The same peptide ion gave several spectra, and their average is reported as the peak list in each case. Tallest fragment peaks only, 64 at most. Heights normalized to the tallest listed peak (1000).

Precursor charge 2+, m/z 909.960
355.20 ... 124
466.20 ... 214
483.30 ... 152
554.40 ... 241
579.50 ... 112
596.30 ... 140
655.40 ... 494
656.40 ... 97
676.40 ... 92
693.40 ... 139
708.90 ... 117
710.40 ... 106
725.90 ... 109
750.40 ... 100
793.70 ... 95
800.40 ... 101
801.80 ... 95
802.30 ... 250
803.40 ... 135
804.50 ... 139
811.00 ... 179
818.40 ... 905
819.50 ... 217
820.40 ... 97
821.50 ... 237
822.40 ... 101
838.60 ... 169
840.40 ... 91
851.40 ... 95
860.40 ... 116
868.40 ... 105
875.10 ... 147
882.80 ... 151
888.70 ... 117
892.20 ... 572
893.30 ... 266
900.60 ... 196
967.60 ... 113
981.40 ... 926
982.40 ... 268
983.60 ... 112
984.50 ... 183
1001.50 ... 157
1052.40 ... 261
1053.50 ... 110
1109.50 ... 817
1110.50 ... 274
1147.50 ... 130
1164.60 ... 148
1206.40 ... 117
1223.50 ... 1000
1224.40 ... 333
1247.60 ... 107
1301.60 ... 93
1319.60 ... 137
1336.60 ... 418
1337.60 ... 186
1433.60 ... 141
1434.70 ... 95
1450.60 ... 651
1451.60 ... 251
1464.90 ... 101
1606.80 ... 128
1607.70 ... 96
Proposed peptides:
#1 VVGINLNGAYYTAQAAGH (prob. 99%)
PTMs: none | Elemental formula: C81H123N23O25 | Calculated mass: 1817.9060 Da | Matched intensity: 72% | Backbone bonds with an ion: 12 of 17 | Protein match: Sorbose reductase sou1 (sou1, Q9Y6Z9) | Location: 116-133 | Organism: Schizosaccharomyces pombe | Order not fixed by the main ion series: G3-I4, T12-Q14, G17-H18
Fragment matches:
355.20  y4
655.40  y7
818.40  y8
981.40  y9
1052.40  y10
1109.50  y11
1223.50  y12
1336.60  y13
1450.60  y14
725.90  y14^2
811.00  y16^2
860.40  y17^2
483.30  b5
596.30  b6
710.40  b7
1001.50  b10
1164.60  b11
1606.80  b16
1433.60  y14-NH3
693.40  b7-NH3
750.40  b8-NH3
821.50  b9-NH3
984.50  b10-NH3
1147.50  b11-NH3
1247.60  b12-H2O
466.20  b5-NH3 or y5-NH3
1319.60  b13-NH3 or y13-NH3
656.40  y7 isotope
819.50  y8 isotope
822.40  b9-NH3 isotope
982.40  y9 isotope
1053.50  y10 isotope
1110.50  y11 isotope
1224.40  y12 isotope
1337.60  y13 isotope
1434.70  y14-NH3 isotope
1451.60  y14 isotope
1607.70  b16 isotope

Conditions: Sample organism: Schizosaccharomyces pombe. Fragmentation type: CID. Fragment masses are of low resolution, good to about 0.5 m/z.